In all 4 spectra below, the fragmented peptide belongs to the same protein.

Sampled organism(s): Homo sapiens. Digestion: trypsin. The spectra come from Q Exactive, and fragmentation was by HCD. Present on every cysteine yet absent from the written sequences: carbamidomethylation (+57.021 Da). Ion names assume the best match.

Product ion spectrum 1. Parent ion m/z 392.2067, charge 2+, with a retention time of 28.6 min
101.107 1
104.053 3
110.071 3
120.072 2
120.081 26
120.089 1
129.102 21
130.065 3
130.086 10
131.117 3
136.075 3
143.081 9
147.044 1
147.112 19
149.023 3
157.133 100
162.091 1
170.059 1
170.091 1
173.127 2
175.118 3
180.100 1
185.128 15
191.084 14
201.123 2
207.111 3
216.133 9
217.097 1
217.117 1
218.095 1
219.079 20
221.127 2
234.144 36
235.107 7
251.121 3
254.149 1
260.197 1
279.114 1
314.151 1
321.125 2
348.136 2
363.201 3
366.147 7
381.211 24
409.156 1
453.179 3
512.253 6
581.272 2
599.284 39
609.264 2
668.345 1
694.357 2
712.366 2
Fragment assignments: 147.11 y1 +K; 234.14 y2 +S; 381.21 y3 +F; 512.25 y4 +M; 599.28 y5 +S; 712.37 y6 +L; 185.13 b2 +AL; 129.10 y1-H2O; 130.09 y1-NH3; 216.13 y2-H2O; 217.12 y2-NH3; 363.20 y3-H2O; 581.27 y5-H2O; 694.36 y6-H2O; 254.15 b3-H2O; 157.13 a2; 173.13 internal LS-CO; 191.08 internal SM-CO; 201.12 internal LS; 207.11 internal FS-CO; 217.10 internal FS-H2O; 219.08 internal SM; 235.11 internal FS; 251.12 internal MF-CO; 279.11 internal MF; 348.14 internal SMF-H2O; 366.15 internal SMF; 453.18 internal SMFS; 101.11 immonium K; 104.05 immonium M; 120.08 immonium F
Possible peptides: {"ALSMFSK": 0.99}

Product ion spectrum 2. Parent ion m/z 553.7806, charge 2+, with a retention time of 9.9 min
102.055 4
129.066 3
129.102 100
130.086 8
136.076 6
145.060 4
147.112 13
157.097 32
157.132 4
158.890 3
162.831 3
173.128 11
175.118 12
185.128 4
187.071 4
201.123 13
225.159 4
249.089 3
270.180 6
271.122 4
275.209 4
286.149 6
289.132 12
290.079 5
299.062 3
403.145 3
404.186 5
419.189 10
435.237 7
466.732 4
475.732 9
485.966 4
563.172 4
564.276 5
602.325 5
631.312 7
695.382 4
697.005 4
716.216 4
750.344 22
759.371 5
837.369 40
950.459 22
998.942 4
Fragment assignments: 147.11 y1 +K; 275.21 y2 +K; 435.24 y3 +C; 564.28 y4 +E; 750.34 y6 +GE; 837.37 y7 +S; 419.19 y7++; 950.46 y8 +L; 475.73 y8++; 157.10 b2 +GV; 270.18 b3 +L; 130.09 y1-NH3; 466.73 y8-H2O++; 129.10 a2; 145.06 internal SG; 173.13 internal LS-CO; 187.07 internal GE; 201.12 internal LS; 289.13 internal CK; 290.08 internal EC; 403.15 internal SGEE; 102.06 immonium E
Possible peptides: {"GVLSGEECKK": 0.99}

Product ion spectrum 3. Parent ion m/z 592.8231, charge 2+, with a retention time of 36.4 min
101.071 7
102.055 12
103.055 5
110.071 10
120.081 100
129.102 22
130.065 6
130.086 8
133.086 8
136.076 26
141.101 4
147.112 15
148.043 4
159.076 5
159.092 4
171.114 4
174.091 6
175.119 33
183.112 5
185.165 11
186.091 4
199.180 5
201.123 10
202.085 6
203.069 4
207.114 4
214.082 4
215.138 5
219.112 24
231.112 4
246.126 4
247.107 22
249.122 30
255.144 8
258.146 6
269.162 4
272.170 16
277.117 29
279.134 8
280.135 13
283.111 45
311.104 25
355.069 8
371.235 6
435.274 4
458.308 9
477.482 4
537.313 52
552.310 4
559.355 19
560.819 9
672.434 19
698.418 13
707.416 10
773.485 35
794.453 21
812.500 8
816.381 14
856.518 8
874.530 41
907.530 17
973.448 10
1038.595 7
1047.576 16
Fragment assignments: 175.12 y1 +R; 458.31 y4 +ALV; 559.36 y5 +T; 672.43 y6 +L; 773.49 y7 +T; 874.53 y8 +T; 311.10 b2 +M[+15.9949]Y; 856.52 y8-H2O; 247.11 b2-CH4SO; 283.11 a2; 560.82 p-CH4SO++; 136.08 immonium Y
Possible peptides: {"M[+15.9949]YTTLTALVR": 0.99}

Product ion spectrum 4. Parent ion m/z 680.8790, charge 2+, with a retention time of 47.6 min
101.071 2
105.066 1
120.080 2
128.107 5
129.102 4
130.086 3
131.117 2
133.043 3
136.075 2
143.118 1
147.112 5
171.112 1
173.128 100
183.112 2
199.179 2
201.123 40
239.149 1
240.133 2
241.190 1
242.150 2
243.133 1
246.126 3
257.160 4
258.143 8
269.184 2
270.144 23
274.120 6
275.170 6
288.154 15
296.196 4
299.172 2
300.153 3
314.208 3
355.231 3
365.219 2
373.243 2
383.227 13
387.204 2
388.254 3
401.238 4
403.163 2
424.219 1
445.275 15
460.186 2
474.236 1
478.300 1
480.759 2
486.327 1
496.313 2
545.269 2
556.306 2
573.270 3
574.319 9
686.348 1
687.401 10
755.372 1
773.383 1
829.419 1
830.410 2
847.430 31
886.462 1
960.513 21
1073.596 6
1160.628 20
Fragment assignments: 147.11 y1 +K; 275.17 y2 +Q; 388.25 y3 +L; 445.28 y4 +G; 574.32 y5 +E; 687.40 y6 +L; 847.43 y7 +C; 424.22 y7++; 960.51 y8 +L; 480.76 y8++; 1073.60 y9 +L; 1160.63 y10 +S; 201.12 b2 +SI; 288.15 b3 +S; 401.24 b4 +L; 129.10 y1-H2O; 130.09 y1-NH3; 257.16 y2-H2O; 258.14 y2-NH3; 556.31 y5-H2O; 829.42 y7-H2O; 830.41 y7-NH3; 183.11 b2-H2O; 270.14 b3-H2O; 383.23 b4-H2O; 496.31 b5-H2O; 173.13 a2; 373.24 a4; 143.12 internal GL-CO; 171.11 internal GL; 242.15 internal LQ; 243.13 internal LE; 246.13 internal LC-CO; 274.12 internal LC; 296.20 internal ISL-H2O; 299.17 internal GLQ; 300.15 internal LEG; 314.21 internal ISL; 387.20 internal LLC; 403.16 internal CLE; 460.19 internal CLEG; 474.24 internal SLLC; 101.07 immonium Q; 133.04 immonium C(cam)
Possible peptides: {"SISLLCLEGLQK": 0.99}

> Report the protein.
Fanconi anemia group I protein (FANCI, Q9NVI1).

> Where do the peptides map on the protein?
GVLSGEECKK (149-158), ALSMFSK (198-204), SISLLCLEGLQK (903-914), MYTTLTALVR (1169-1178).

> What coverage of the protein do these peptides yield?
39 of 1328 amino acid residues (3%).